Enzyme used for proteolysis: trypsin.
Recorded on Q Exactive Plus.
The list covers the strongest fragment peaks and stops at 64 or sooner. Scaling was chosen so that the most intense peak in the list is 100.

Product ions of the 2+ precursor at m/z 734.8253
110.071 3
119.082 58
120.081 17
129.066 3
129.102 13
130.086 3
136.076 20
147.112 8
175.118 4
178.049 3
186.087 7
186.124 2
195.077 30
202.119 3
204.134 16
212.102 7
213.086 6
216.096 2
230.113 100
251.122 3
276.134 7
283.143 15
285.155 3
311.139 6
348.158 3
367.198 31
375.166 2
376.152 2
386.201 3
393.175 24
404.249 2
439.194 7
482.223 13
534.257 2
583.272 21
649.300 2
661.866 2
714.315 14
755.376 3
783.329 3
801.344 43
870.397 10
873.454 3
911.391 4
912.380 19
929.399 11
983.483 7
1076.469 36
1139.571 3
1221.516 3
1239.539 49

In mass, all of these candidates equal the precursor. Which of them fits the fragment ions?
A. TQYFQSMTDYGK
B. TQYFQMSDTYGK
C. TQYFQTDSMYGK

A, sequence TQYFQSMTDYGK.

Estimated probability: 0.99
Fragment assignments: 147.112 (y(1)) | 204.134 (y(2)) | 367.198 (y(3)) | 482.223 (y(4)) | 583.272 (y(5)) | 714.315 (y(6)) | 801.344 (y(7)) | 929.399 (y(8)) | 1076.469 (y(9)) | 1239.539 (y(10)) | 230.113 (b(2)) | 393.175 (b(3)) | 129.102 (y(1)-H2O) | 130.086 (y(1)-NH3) | 186.124 (y(2)-H2O) | 783.329 (y(7)-H2O) | 911.391 (y(8)-H2O) | 912.380 (y(8)-NH3) | 1221.516 (y(10)-H2O) | 212.102 (b(2)-H2O) | 213.086 (b(2)-NH3) | 375.166 (b(3)-H2O) | 376.152 (b(3)-NH3) | 202.119 (a(2)) | 216.096 (internal QS) | 276.134 (internal FQ) | 283.143 (internal YF-CO) | 311.139 (internal YF) | 439.194 (internal QYF) | 120.081 (immonium F) | 136.076 (immonium Y)